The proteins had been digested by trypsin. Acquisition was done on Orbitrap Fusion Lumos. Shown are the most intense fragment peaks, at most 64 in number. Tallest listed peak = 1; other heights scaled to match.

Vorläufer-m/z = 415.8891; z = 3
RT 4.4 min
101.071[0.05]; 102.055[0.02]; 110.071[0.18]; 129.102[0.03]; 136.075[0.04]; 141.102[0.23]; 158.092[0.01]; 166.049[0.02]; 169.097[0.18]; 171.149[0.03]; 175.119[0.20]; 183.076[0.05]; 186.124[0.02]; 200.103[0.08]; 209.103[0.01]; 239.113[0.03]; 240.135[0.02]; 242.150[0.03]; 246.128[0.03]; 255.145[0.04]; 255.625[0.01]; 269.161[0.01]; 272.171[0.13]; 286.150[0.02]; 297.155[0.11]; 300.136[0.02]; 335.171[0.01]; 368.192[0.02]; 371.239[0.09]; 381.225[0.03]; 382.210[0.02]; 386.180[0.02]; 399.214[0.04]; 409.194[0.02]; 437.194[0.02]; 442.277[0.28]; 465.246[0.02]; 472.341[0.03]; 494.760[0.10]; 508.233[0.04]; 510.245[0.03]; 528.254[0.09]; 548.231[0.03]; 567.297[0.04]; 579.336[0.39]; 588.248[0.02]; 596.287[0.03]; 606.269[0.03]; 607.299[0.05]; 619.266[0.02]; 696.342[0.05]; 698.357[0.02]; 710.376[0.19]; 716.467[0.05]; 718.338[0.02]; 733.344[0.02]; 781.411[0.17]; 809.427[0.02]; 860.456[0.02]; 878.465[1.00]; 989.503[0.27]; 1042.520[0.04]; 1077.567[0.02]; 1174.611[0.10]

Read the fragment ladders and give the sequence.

The precursor's neutral mass is 1244.645 Da, given m/z 415.8891 and charge 3+.

y series from the C-terminal end, starting value H2O + H+ (19.018):
y1 175.119: +156.101 = R
y2 272.171: +97.052 = P
y3 371.239: +99.068 = V
y4 442.277: +71.038 = A
y5 579.336: +137.059 = H
y6 710.376: +131.040 = M
y7 781.411: +71.035 = A
y8 878.465: +97.054 = P
y10 1077.567: +199.102 = a mass that would fit A + Q
y11 1174.611: +97.044 = P
The last y ion falls 71.04 short of MH+, which corresponds to A

Stepping through the b ions from the N-terminus, beginning from a proton (1.007):
b2 169.097: +168.090 = a mass that would fit A + P
b3 240.135: +71.038 = A
b4 368.192: +128.057 = Q
b5 465.246: +97.054 = P

Calculated mass 1244.645 Da; matched peptide APAQPAMHAVPR.

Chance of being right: 99%
Peak annotations: [(175.119, "y(1)"), (272.171, "y(2)"), (371.239, "y(3)"), (186.124, "y(3)^2+"), (442.277, "y(4)"), (579.336, "y(5)"), (710.376, "y(6)"), (781.411, "y(7)"), (878.465, "y(8)"), (1077.567, "y(10)"), (1174.611, "y(11)"), (169.097, "b(2)"), (240.135, "b(3)"), (368.192, "b(4)"), (465.246, "b(5)"), (158.092, "y(1)-NH3"), (255.145, "y(2)-NH3"), (989.503, "y(9)-NH3"), (141.102, "a(2)"), (200.103, "internal AQ"), (209.103, "internal HA"), (297.155, "internal PAQ"), (300.136, "internal PAM"), (437.194, "internal PAMH"), (508.233, "internal PAMHA"), (596.287, "internal PAQPAM"), (607.299, "internal PAMHAV"), (101.071, "immonium Q"), (110.071, "immonium H")]
Probably mixed in: HTFYGIESHR, 3+, precursor 416.20. Ions: b(2) 239.113, b(3) 386.180, y(4) 528.254, b(5) 606.269, y(6) 698.357